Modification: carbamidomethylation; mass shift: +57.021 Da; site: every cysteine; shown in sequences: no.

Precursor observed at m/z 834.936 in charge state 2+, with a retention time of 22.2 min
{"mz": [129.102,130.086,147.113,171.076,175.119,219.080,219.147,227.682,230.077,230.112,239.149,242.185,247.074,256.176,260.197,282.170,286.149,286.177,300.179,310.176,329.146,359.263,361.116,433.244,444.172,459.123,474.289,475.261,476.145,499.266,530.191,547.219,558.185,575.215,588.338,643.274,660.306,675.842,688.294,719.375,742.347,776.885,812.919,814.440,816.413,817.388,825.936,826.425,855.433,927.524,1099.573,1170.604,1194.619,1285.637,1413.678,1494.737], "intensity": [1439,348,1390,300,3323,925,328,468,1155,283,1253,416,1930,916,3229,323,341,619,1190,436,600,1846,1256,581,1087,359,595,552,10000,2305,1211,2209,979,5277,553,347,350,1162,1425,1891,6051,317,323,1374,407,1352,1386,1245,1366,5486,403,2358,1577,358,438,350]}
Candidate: VRQDAGDLPLETQAR
Posterior probability: 99%
Mods: none | Formula: C69H117N23O25 | Theoretical neutral mass: 1667.8591 Da | Intensity explained: 39% | Bonds covered: 8 of 14 | Species: Myxococcus xanthus | Neutral mass: 1667.857 Da | Residues the ladder does not order: V1-R2, G6-D7, P9-E11, T12-A14
Annotated peaks:
- 175.12: y1
- 475.26: y4
- 814.44: y7
- 927.52: y8
- 1099.57: y10
- 1170.60: y11
- 1285.64: y12
- 1413.68: y13
- 256.18: b2
- 499.27: b4
- 742.35: b7
- 855.43: b8
- 1194.62: b11
- 1494.74: b14
- 776.89: y14-17^2
- 239.15: b2-17
- 825.94: precursor-18^2
- 826.43: precursor-17^2

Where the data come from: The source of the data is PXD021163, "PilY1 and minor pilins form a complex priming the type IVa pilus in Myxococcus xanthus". The material is from Myxococcus xanthus DK 1622. The sample: strain: DK1622 derivative. Protein cleavage by trypsin. For these measurements the instrument was Q Exactive.